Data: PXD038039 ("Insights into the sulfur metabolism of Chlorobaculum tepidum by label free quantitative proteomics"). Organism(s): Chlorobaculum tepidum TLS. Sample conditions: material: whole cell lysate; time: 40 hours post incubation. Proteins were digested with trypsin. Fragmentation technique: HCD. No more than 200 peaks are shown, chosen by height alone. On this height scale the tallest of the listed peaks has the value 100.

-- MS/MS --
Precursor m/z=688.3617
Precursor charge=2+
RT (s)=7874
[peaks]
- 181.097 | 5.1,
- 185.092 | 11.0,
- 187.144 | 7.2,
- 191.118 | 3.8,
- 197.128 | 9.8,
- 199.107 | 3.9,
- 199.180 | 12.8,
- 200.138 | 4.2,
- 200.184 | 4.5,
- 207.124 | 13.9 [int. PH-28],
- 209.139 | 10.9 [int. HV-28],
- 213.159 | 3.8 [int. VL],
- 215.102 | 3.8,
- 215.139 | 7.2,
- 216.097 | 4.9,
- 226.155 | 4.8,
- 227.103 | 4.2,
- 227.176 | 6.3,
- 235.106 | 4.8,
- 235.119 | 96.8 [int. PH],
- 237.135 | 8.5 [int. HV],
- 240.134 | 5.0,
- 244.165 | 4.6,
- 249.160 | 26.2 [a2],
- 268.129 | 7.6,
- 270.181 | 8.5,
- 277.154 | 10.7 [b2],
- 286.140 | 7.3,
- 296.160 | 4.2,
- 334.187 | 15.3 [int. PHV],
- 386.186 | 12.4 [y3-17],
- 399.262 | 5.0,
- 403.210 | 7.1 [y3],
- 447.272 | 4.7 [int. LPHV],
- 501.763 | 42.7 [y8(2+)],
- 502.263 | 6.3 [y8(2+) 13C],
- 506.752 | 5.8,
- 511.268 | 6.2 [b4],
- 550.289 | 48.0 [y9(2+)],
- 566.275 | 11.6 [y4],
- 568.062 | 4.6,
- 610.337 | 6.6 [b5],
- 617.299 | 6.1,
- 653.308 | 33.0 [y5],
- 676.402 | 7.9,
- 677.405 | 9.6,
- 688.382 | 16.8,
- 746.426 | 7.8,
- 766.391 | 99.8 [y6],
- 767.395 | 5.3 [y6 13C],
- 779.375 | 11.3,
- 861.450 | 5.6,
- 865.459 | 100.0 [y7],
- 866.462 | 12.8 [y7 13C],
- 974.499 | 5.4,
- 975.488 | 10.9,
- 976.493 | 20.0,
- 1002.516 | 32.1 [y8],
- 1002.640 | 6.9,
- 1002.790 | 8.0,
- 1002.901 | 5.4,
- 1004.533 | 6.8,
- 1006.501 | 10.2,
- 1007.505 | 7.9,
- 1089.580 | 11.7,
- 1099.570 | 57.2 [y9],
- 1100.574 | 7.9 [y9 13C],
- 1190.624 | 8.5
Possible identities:
1. YLPHVLSYPMR	99%
Elemental formula: C65H98N16O15S
Calculated monoisotopic mass: 1374.7118 Da
Precursor error: -2.2 ppm
Share of listed intensity explained: 68%
Backbone bonds with an ion: 7 of 10
Protein's organism: Chlorobaculum tepidum
Peptide ends: one end was not made by the enzyme
Stretches of unproven order: Y1-L2, P9-R11